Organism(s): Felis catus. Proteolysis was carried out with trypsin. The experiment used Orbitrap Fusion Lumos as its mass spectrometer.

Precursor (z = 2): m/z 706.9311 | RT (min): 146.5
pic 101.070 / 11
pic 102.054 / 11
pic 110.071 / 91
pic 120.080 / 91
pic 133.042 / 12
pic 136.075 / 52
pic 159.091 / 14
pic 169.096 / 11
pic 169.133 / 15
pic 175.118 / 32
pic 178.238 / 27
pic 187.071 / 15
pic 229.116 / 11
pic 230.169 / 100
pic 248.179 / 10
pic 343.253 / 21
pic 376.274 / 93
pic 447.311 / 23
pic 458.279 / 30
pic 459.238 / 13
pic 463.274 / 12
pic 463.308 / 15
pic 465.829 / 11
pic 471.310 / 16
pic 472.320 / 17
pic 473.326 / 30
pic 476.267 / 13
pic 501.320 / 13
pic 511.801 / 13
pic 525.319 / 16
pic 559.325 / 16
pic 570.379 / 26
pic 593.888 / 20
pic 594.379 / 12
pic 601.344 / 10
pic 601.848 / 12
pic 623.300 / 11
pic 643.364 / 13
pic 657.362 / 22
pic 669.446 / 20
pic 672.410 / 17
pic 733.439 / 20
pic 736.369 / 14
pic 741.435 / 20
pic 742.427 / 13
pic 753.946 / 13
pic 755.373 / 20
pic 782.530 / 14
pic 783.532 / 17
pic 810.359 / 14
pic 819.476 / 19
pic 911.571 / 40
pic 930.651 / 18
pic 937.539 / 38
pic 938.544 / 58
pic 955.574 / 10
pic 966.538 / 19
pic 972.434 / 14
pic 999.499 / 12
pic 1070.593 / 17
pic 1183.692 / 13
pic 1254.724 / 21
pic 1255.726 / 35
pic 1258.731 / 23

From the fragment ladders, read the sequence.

The precursor, m/z 706.9311 with charge state 2+, has neutral mass 1411.848 Da.

Here is the y series, read from the C-terminus and starting from water plus a proton (19.018):
y1 376.274: +357.256 = K(+229.16)
y2 447.311: +71.037 = A
y3 594.379: +147.068 = F
y? 955.574: +361.195 = an unassigned stretch
y? 1070.593: +115.019 = D
Delta (MH+ - last y): 342.26 = L/I with the terminal +229.16

Starting from a proton (1.007), the b series reads from the N-terminus:
b1 343.253: +342.246 = L/I with the terminal +229.16
b2 458.279: +115.026 = D
b3 559.325: +101.046 = T
b4 672.410: +113.085 = L/I
b5 819.476: +147.066 = F
b6 966.538: +147.062 = F
Step from the last b ion to MH+ less water: 428.31 = possibly A + K(+229.16) (order not shown)

So the match is [+229.1629]-LDTIFFAK[+229.1629], and its mass works out to 1411.848 Da. Note that the steps do not separate L from I.

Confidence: very high, 99%
Identified fragments: 120.08: immonium F, 230.17: intact tag, 343.25: b1, 376.27: y1, 447.31: y2, 458.28: b2, 559.33: b3, 594.38: y3, 672.41: b4, 819.48: b5, 938.54: y6-NH3, 955.57: y6, 966.54: b6, 1070.59: y7